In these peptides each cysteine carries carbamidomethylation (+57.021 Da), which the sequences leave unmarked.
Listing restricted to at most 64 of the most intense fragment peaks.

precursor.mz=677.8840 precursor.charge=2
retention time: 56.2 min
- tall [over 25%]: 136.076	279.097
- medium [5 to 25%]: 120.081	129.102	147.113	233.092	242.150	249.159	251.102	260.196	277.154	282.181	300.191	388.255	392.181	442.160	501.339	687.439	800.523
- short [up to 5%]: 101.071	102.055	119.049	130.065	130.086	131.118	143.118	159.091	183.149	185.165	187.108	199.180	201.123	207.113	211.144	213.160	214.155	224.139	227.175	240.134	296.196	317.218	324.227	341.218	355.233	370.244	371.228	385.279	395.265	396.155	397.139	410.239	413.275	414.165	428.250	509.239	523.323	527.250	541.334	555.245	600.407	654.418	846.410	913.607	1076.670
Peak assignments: 147.113 = y1 +K | 260.196 = y2 +L | 388.255 = y3 +Q | 501.339 = y4 +L | 600.407 = y5 +V | 687.439 = y6 +S | 800.523 = y7 +L | 913.607 = y8 +I | 1076.670 = y9 +Y | 279.097 = b2 +YD | 442.160 = b3 +Y | 555.245 = b4 +I | 129.102 = y1-H2O | 130.086 = y1-NH3 | 370.244 = y3-H2O | 371.228 = y3-NH3 | 251.102 = a2 | 414.165 = a3 | 527.250 = a4 | 185.165 = internal VL-CO | 187.108 = internal SV | 199.180 = internal IL-CO | 201.123 = internal LS | 213.160 = internal VL | 214.155 = internal LQ-CO | 227.175 = internal IL | 242.150 = internal LQ | 249.159 = internal YI-CO | 277.154 = internal YI | 282.181 = internal LSV-H2O | 300.191 = internal LSV | 341.218 = internal VLQ | 355.233 = internal LQL | 392.181 = internal DYI | 413.275 = internal ILSV | 428.250 = internal SVLQ | 101.071 = imm. Q | 136.076 = imm. Y
Top candidate: YDYILSVLQLK, probability 0.99
Elemental formula: C65H103N13O18
Intensity explained: 84%
Cleavages seen: 9 of 10
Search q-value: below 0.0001
Species: Aliivibrio salmonicida

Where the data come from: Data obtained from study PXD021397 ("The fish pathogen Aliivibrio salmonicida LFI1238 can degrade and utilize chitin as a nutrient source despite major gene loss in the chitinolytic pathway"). The sample derives from Aliivibrio salmonicida LFI1238. Conditions of this sample: strain: LFI1238; medium: minimal medium with 1% beta-chitin as sole carbon source; time: mid-exponential phase. Enzyme used for proteolysis: trypsin. Run on Q Exactive, fragmented with HCD.